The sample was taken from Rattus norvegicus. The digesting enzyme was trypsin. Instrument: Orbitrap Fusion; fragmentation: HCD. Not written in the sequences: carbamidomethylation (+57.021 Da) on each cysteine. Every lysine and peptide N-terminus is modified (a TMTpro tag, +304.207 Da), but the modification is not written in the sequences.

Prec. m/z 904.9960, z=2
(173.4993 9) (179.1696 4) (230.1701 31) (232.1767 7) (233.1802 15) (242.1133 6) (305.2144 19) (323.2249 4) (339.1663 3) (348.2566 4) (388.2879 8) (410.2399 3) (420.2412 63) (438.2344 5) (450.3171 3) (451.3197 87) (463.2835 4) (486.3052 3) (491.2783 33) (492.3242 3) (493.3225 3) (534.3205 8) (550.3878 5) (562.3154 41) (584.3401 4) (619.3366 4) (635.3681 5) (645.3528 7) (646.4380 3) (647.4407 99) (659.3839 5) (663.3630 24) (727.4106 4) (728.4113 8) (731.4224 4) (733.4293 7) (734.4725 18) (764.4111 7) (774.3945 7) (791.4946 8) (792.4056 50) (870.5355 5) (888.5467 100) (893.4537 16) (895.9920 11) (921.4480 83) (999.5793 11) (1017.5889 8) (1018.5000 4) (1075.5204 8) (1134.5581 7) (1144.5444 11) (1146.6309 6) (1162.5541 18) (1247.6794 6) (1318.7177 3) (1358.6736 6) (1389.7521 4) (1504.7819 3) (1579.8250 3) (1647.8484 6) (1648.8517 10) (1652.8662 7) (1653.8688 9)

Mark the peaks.
  888.5467 y6
  647.4407 y3
  451.3197 y1
  921.4480 b6
  420.2412 b1
  792.4056 b5
  562.3154 b3
  491.2783 b2
  663.3630 b4
  305.2144 tag ion
  734.4725 y4
  1162.5541 b9
  893.4537 a6
  1144.5444 b9-H2O
  999.5793 y7-H2O
  895.9920 prec-H2O²⁺
  1017.5889 y7
  534.3205 a3
  791.4946 y5
  1075.5204 b8
  1134.5581 a9
  764.4111 a5
  774.3945 b5-H2O
  645.3528 b4-H2O
  1247.6794 y9
  1146.6309 y8
  242.1133 int PGS
  1358.6736 b11
  635.3681 a4
  438.2344 int PGSPV
  870.5355 y6-H2O
  550.3878 y2
  1389.7521 y11
  463.2835 a2
  1018.5000 b7
  1318.7177 y10
  339.1663 int PGSP

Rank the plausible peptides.
DAATEEPGSPVK
Estimated probability: 99%

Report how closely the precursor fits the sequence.
Expected m/z 904.9979; deviation -2.1 ppm.

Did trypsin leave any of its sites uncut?
There are none.

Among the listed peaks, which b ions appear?
b1, b2, b3, b4, b5, b6, b7, b8, b9 and b11.